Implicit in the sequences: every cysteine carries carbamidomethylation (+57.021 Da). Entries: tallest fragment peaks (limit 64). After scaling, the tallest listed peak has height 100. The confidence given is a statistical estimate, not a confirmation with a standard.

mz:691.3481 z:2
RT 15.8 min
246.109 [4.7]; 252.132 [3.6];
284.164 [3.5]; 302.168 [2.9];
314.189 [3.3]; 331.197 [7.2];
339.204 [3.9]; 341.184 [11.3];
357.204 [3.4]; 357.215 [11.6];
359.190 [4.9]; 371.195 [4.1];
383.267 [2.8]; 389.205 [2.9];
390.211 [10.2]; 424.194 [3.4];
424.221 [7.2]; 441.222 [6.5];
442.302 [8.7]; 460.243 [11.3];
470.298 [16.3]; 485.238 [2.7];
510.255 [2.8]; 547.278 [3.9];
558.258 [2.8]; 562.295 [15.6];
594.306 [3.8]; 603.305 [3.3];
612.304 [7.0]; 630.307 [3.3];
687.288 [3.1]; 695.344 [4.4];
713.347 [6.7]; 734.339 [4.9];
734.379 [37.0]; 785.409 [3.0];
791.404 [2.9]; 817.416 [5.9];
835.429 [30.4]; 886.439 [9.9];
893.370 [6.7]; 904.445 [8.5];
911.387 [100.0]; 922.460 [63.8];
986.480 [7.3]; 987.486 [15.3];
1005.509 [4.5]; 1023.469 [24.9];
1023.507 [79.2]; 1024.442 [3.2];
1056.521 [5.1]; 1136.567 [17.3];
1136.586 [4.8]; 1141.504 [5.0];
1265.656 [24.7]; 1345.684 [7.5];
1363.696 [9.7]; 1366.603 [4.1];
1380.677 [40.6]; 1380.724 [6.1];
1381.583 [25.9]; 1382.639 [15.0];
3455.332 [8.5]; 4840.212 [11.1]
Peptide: ASSITSTTATAGTGR
Reliability: very strong, 99%
Mods: none; Monoisotopic mass: 1380.6845 Da; Intensity explained: 40%; Precursor neutral mass: 1380.682 Da; Order not shown by the fragments: A1-S3, T8-A9, T10-A11, G12-R15
Ion assignments:
  246.109 b3
  331.197 a4
  341.184 b4-H2O
  359.190 b4
  389.205 internal-SSIT
  390.211 y4
  460.243 b5
  547.278 b6
  562.295 y6
  603.305 y13-H2O 2+
  630.307 b7-H2O
  734.379 y8
  817.416 y9-H2O
  835.429 y9
  904.445 y10-H2O
  922.460 y10
  1005.509 y11-H2O
  1023.507 y11
  1136.586 y12

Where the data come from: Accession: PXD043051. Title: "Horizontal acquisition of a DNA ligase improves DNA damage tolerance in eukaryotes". The sample originates from Adineta vaga. The sample: material: whole animal soluble protein extract. The proteins underwent trypsin digestion. For these measurements the instrument was timsTOF Pro.